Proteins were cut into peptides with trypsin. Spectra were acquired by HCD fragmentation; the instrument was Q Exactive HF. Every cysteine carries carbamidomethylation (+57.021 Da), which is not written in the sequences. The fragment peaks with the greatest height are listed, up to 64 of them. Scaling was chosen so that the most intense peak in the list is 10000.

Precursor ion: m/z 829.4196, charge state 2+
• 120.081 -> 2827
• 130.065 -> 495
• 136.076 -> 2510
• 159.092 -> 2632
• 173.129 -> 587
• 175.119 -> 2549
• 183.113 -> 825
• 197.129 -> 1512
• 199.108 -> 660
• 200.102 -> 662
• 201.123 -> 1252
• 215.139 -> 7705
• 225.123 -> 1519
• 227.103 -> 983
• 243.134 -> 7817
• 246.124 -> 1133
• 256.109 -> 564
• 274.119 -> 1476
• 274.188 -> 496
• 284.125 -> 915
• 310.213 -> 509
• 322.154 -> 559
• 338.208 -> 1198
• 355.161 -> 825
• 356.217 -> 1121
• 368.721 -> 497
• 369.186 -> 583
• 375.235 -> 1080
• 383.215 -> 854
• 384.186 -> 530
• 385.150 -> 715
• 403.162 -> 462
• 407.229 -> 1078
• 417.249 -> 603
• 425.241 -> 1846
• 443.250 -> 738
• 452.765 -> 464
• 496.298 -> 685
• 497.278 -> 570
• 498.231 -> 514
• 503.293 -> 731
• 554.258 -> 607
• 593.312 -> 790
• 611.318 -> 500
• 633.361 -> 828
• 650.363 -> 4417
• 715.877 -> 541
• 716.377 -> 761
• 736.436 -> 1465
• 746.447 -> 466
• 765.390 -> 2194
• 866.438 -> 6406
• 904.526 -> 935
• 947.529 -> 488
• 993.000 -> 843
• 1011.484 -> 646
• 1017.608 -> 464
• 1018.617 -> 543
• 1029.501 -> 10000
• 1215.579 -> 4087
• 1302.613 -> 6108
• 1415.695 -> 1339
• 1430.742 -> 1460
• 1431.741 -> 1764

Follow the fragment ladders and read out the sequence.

Taking the precursor at m/z 829.4196 with its charge of 2+, we get a neutral mass of 1656.825 Da.

The y series goes from the C-terminus, and its starting value is water plus a proton (19.018):
y1 175.119: +156.101 = R
y2 274.188: +99.069 = V
y3 375.235: +101.047 = T
y4 503.293: +128.058 = Q
y5 650.363: +147.070 = F
y6 765.390: +115.027 = D
y7 866.438: +101.048 = T
y8 1029.501: +163.063 = Y
y9 1215.579: +186.078 = W
y10 1302.613: +87.034 = S
y11 1415.695: +113.082 = L/I
Taking the last y ion from MH+ leaves 242.14 = a mass that would fit E + L/I, or K + N

b series, N-terminal residue first, counted from a proton (1.007):
b2 243.134: +242.127 = a mass that would fit E + L/I, or K + N
b3 356.217: +113.083 = L/I
b4 443.250: +87.033 = S

These steps get as far as <gap 242.127>LSWYTDFQTVR, leaving the gaps open. L = Leu or Ile.

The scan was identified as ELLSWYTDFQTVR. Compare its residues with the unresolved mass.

242.127 = EL (calculated 242.127)
The peptide's calculated mass is 1656.815 Da.

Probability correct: 99%
Annotation: immonium F at 120.08, immonium Y at 136.08, immonium W at 159.09, internal LS-CO at 173.13, y1 at 175.12, internal LS-H2O at 183.11, internal LS at 201.12, a2 at 215.14, b2-H2O at 225.12, b2 at 243.13, internal SW-CO at 246.12, internal SW-H2O at 256.11, internal SW at 274.12, y2 at 274.19, b3-H2O at 338.21, b3 at 356.22, y3 at 375.24, b4-H2O at 425.24, b4 at 443.25, y4 at 503.29, b5-H2O at 611.32, y5 at 650.36, y6 at 765.39, y7 at 866.44, y8-H2O at 1011.48, y8 at 1029.50, y9 at 1215.58, y10 at 1302.61, y11 at 1415.70